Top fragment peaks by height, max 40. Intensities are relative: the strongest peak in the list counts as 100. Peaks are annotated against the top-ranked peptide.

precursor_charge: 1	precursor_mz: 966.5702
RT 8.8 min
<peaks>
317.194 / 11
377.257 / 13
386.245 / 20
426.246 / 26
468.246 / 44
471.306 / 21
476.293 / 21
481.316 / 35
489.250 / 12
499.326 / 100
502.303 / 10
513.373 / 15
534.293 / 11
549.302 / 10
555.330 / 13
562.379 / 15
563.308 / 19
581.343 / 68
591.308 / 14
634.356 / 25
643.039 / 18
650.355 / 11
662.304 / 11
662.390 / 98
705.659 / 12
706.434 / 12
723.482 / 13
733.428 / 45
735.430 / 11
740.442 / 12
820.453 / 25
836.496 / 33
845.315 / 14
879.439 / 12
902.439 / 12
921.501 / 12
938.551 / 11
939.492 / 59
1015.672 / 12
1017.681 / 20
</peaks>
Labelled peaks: y4 = 468.246; b4 = 386.245; b5 = 499.326; b6 = 662.390; b7 = 733.428; b8 = 820.453; b5-H2O = 481.316; KLYA internal = 476.293
Candidates, best first: {"AVSKLYASK": "firm"}
Elemental formula: C44H75N11O13
Calculated monoisotopic mass: 965.5546 Da
Precursor error: +8.6 ppm
Share of listed intensity explained: 41%
Bond coverage: 5 of 8
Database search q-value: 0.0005
Organism: Homo sapiens
Order taken from the database: A1-K4

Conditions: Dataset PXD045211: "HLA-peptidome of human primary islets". Sample: Homo sapiens. Recorded for this sample: material: pancreatic islets; clinical group: non-diabetic donor; treatment: none (untreated); extract: HLA class I-bound peptides (W6/32 immunoprecipitation). Digestion enzyme: none used. These spectra were measured on timsTOF SCP.